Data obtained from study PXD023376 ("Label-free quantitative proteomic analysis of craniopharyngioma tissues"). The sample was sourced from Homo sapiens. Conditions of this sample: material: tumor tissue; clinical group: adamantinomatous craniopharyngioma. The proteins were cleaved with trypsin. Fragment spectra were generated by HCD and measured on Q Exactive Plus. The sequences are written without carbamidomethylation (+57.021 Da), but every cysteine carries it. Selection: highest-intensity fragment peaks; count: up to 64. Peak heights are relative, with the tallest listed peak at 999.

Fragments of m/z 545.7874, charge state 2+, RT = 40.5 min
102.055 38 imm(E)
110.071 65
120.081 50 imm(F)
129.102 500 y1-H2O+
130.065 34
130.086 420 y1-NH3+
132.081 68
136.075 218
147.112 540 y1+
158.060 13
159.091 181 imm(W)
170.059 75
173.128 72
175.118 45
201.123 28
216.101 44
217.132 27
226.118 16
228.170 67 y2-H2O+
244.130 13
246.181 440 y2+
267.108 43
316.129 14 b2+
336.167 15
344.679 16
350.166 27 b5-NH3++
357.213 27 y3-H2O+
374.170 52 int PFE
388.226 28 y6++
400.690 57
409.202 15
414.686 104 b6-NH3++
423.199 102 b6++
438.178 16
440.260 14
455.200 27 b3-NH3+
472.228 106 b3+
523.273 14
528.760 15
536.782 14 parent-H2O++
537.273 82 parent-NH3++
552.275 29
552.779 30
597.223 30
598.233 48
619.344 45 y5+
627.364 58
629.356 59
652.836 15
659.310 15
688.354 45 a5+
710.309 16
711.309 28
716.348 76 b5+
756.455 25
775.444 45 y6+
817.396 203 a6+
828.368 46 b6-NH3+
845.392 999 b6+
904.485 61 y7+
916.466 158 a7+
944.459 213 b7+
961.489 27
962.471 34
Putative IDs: {"WERPFEVK": 0.99}
Modified residues: none
Formula: C52H75N13O13
Calculated mass: 1089.5607 Da
Error: -0.4 ppm
Intensity explained: 78%
Protein: Alpha-1-antitrypsin (SERPINA1, P01009)
Neutral mass: 1089.560 Da